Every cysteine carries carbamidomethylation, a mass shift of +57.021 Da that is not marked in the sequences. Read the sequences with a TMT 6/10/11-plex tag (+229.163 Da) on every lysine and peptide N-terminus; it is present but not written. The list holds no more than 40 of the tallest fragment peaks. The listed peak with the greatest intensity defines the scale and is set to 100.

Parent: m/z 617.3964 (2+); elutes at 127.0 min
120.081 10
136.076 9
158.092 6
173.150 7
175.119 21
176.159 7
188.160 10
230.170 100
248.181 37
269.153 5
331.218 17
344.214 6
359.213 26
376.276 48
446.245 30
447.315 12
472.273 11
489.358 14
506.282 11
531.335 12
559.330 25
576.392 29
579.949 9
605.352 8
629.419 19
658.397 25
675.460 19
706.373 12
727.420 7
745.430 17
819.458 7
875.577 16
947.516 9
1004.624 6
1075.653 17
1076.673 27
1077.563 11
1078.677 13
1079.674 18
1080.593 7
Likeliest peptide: ESIVSLK (0.99)
PTMs: only the fixed ones
Elemental formula: C50[13C]8H102N10[15N]2O16
Theoretical neutral mass: 1232.7746 Da
Intensity explained: 55%
Cleavages seen: 6 of 6
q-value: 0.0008
Source protein: Exocyst complex component 3 (EXOC3, O60645)
Residues: 502-508
Measured neutral mass: 1232.778 Da
Peak assignments:
120.081 10 unknown
136.076 9 unknown
158.092 6 unknown
173.150 7 unknown
175.119 21 unknown
176.159 7 unknown
188.160 10 unknown
230.170 100 whole tag
248.181 37 unknown
269.153 5 unknown
331.218 17 a1
344.214 6 unknown
359.213 26 b1
376.276 48 y1
446.245 30 b2
447.315 12 unknown
472.273 11 unknown
489.358 14 y2
506.282 11 unknown
531.335 12 a3
559.330 25 b3
576.392 29 y3
579.949 9 unknown
605.352 8 unknown
629.419 19 unknown
658.397 25 b4
675.460 19 y4
706.373 12 unknown
727.420 7 b5-H2O
745.430 17 b5
819.458 7 unknown
875.577 16 y6
947.516 9 unknown
1004.624 6 unknown
1075.653 17 unknown
1076.673 27 unknown
1077.563 11 unknown
1078.677 13 unknown
1079.674 18 unknown
1080.593 7 unknown

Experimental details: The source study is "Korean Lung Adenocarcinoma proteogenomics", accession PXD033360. In terms of species, the sample is from Homo sapiens. Conditions of this sample: material: lung tissue; clinical group: never-smoker lung adenocarcinoma without EGFR or ALK alteration; extract: tryptic peptides, high-pH reversed-phase fraction, global proteome; fraction: 6. Protease: trypsin. Instrument = Q Exactive; fragmentation = HCD.